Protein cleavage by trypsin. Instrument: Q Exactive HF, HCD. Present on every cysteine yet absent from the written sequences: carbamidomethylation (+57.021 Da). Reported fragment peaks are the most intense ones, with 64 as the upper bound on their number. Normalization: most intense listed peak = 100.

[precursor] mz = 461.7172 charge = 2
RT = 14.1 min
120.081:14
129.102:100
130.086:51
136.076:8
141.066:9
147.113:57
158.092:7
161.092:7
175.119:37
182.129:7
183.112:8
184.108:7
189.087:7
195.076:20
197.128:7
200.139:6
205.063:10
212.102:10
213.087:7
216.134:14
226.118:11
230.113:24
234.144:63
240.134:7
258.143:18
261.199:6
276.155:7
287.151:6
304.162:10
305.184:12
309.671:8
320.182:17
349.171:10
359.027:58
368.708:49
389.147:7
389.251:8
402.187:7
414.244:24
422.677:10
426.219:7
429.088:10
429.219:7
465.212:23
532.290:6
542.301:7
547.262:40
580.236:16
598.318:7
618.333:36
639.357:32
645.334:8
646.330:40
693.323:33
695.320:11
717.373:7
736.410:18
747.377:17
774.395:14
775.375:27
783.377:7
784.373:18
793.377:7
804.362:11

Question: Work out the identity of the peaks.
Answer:
129.102  y1-H2O
130.086  y1-NH3
147.113  y1
212.102  b2-H2O
213.087  b2-NH3
216.134  y2-H2O
230.113  b2
234.144  y2
305.184  y3
389.147  int(LDC)
402.187  y7-H2O++
465.212  y4
580.236  y5
693.323  y6
804.362  y7-NH3

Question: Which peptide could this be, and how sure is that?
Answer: {"TQLDCASK": 0.99}

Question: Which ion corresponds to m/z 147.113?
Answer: The ion observed at m/z 147.113 is y1. It represents the last residue (K), charge 1+.

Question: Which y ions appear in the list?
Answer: y1, y2, y3, y4, y5 and y6.

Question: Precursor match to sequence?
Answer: The mass error is -3.0 ppm, as the calculated m/z is 461.7186.

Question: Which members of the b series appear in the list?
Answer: b2.